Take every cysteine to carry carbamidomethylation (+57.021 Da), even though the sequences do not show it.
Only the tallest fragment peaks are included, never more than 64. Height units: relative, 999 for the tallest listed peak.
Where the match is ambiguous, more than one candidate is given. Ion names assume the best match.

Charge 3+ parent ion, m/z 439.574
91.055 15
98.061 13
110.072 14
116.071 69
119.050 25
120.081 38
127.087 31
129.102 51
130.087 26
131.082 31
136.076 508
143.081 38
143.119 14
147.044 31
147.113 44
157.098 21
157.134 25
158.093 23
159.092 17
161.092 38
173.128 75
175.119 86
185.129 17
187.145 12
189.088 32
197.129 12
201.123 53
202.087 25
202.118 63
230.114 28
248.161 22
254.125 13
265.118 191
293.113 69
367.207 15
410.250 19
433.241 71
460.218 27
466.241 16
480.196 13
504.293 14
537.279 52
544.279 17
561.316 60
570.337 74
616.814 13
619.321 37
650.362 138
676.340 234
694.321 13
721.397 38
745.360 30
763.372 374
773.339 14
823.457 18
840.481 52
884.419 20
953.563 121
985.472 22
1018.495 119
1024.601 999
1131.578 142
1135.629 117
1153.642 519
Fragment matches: 136.076 [immonium Y]; 157.134 [int AL-CO]; 158.093 [y1-NH3]; 175.119 [y1]; 185.129 [int AL]; 265.118 [a2]; 293.113 [b2]; 504.293 [y9-NH3^2+]; 570.337 [y5]; 823.457 [y7-NH3]; 840.481 [y7]; 953.563 [y8]; 1024.601 [y9]; 1135.629 [y10-H2O]; 1153.642 [y10]
Match: YEALNRPAQVR
P(correct): 0.99
Runners-up: none close
Mods: none
Intensity explained: 55%
Cleavages seen: 6 of 10
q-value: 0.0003
Observed mass: 1315.700 Da

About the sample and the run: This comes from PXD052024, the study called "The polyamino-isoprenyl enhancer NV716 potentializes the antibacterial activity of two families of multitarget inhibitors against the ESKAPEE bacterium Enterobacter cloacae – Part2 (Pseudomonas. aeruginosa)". Organism(s): Pseudomonas aeruginosa BWHPSA046. Sample details: strain: PAO1; material: total cell lysate; extract: streptavidin enrichment of desthiobiotin-clicked proteins. The digestion used trypsin. MS/MS acquired on Q Exactive Plus. Multiply charged fragments may be listed at their singly charged m/z, since the data were charge-deconvoluted.